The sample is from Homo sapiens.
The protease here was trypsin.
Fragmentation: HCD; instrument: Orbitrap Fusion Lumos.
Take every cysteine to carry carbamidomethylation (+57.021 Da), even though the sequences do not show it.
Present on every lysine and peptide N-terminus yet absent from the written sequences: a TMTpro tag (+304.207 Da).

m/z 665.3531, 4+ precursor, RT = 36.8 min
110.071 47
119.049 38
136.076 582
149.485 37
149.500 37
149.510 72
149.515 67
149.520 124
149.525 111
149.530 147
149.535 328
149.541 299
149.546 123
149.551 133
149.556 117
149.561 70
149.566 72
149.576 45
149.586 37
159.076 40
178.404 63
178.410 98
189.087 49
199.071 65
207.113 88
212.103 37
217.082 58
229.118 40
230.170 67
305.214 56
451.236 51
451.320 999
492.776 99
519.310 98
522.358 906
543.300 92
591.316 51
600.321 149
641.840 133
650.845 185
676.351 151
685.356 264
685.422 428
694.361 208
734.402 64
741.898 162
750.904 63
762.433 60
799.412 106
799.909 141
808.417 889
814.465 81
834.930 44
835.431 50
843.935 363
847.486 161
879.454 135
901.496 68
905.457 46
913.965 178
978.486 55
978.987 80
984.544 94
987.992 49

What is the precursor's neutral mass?
2657.383 Da, which is the difference m/z − 1.00728 multiplied by 4.

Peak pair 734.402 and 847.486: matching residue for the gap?
The residue mass of leucine or isoleucine (L/I) is 113.084, which matches the gap of 113.084.

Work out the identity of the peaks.
451.320 [y_1 +K], 522.358 [y_2 +A], 685.422 [y_3 +Y], 814.465 [y_4 +E], 901.496 [y_5 +S], 519.310 [b_2 +VD], 734.402 [b_4 +QS], 847.486 [b_5 +L], 984.544 [b_6 +H], 492.776 [b_6²⁺], 543.300 [b_7²⁺ +T], 600.321 [b_8²⁺ +N], 650.845 [b_9²⁺ +T], 694.361 [b_10²⁺ +S], 750.904 [b_11²⁺ +L], 808.417 [b_12²⁺ +D], 843.935 [b_13²⁺ +A], 879.454 [b_14²⁺ +A], 591.316 [b_8-H2O²⁺], 641.840 [b_9-H2O²⁺], 685.356 [b_10-H2O²⁺], 741.898 [b_11-H2O²⁺], 799.412 [b_12-H2O²⁺], 799.909 [b_12-NH3²⁺], 834.930 [b_13-H2O²⁺], 913.965 [b_15-H2O²⁺], 978.486 [b_16-H2O²⁺], 978.987 [b_16-NH3²⁺], 159.076 [int AS], 189.087 [int TS], 199.071 [int SE-H2O], 217.082 [int SE], 229.118 [int LD], 110.071 [Imm-H], 136.076 [Imm-Y], 305.214 [cleaved tag], 835.431 [b_13-H2O²⁺ isotope]

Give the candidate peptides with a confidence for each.
VDQSLHTNTSLDAASEYAK
Confidence in the match: 0.99
Close rivals: none

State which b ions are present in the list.
b2, b4, b5, b6, b7, b8, b9, b10, b11, b12, b13 and b14.

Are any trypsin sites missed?
It has none.

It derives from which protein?
Neurolysin, mitochondrial (NLN, Q9BYT8), residues 584 to 602.

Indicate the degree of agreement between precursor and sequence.
That is an error of +1.5 ppm, since the calculated m/z is 665.3521.